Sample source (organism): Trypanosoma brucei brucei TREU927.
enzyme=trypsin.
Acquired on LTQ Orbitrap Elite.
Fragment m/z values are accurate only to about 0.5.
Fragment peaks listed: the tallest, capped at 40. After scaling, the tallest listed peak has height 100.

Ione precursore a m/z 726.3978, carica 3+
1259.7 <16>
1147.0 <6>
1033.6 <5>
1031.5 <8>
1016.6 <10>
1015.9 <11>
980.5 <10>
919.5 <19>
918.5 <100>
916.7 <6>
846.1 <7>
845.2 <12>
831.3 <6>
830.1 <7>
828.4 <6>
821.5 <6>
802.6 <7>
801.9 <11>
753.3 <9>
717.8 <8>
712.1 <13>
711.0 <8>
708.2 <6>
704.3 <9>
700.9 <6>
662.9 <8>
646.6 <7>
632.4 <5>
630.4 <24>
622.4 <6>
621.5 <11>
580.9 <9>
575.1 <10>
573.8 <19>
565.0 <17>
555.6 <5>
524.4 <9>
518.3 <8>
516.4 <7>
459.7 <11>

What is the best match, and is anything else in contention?
LRWEFVTTLLPVFGGNEAK (confidence 99%)

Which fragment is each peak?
{"459.7": "y9²⁺", "516.4": "y10²⁺", "518.3": "y5", "565.0": "b9-H2O²⁺", "573.8": "b9²⁺", "575.1": "y6", "621.5": "b10-H2O²⁺", "630.4": "b10²⁺", "704.3": "y7-H2O", "801.9": "b13²⁺", "918.5": "y9", "919.5": "y9 13C", "980.5": "b17²⁺", "1015.9": "b18²⁺", "1031.5": "y10", "1033.6": "b8", "1259.7": "b10"}

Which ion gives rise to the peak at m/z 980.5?
At m/z 980.5 the ion is b17²⁺, which denotes the first 17 residues (LRWEFVTTLLPVFGGNE), charge 2+.

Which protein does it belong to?
Uncharacterized protein (Tb08.5H5.480, Q57UJ2), residues 1405 to 1423.